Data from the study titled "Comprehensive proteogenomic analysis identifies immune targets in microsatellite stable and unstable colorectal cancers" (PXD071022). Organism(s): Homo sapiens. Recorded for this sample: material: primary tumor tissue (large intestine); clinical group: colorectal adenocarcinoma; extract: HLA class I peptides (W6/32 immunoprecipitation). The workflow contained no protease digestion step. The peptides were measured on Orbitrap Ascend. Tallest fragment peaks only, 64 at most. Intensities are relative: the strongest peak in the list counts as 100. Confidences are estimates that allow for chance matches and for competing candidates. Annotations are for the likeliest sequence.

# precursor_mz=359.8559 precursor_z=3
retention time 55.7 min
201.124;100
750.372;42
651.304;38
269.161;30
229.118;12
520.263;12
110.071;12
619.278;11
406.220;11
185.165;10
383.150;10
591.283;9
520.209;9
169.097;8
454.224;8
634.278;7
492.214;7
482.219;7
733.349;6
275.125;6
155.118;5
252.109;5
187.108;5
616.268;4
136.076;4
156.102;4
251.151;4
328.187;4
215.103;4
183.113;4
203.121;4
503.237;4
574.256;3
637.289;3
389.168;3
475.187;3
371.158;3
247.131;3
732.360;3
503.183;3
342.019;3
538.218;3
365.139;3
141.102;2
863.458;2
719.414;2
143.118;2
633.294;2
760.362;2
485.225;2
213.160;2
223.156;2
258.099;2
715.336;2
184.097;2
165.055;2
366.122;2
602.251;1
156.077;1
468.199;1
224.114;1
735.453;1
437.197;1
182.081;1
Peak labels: 269.16 y2, 406.22 y3, 520.26 y4, 651.30 y5, 750.37 y6, 863.46 y7, 215.10 b2, 328.19 b3, 251.15 y2-H2O, 503.24 y4-NH3, 634.28 y5-NH3, 733.35 y6-NH3, 187.11 a2, 383.15 internal-MNH, 389.17 internal-NHH, 482.22 internal-VMNH, 520.21 internal-MNHH, 110.07 imm(H)
First choice: VDIVMNHHL (confidence 99%)
Modifications: none; Monoisotopic mass: 1076.5437 Da; Precursor error: +2.0 ppm; Bonds covered: 6 of 8; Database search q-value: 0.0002; Protein match: Translationally-controlled tumor protein (TPT1, P13693); Order not fixed by the main ion series: V1-D2, H8-L9